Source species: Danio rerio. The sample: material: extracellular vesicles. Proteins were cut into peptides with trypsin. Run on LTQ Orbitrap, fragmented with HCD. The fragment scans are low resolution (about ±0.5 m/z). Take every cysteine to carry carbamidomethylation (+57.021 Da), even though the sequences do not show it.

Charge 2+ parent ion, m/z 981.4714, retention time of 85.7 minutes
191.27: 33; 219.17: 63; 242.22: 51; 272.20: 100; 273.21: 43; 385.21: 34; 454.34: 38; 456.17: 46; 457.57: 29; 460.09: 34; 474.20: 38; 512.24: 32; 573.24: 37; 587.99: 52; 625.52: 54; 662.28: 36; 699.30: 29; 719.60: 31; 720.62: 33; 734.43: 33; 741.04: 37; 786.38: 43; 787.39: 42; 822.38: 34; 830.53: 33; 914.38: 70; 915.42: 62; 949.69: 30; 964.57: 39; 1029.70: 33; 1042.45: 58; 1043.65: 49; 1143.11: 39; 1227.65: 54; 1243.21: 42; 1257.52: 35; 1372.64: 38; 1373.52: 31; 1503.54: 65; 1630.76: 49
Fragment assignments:
m/z 272.20: y2 +PR
m/z 385.21: y3 +L
m/z 456.17: y4 +A
m/z 699.30: y6 +QD
m/z 786.38: y7 +S
m/z 914.38: y8 +Q
m/z 457.57: y8++
m/z 1042.45: y9 +Q
m/z 1630.76: y14
m/z 219.17: b2 +AF
m/z 460.09: b4 +LQ
m/z 573.24: b5-H2O
m/z 191.27: a2
Hits:
- AFLQMDDVQQSQDALPR	0.99
Formula: C83H132N24O29S
Theoretical neutral mass: 1960.9313 Da
Mass error: -1.5 ppm
Cleavages seen: 10 of 16
Protein: Alpha-mannosidase (man2a1, A0A0R4IVS5)
Location: 623-639
Order taken from the database: A1-F2, M5-V8, Q12-D13, P16-R17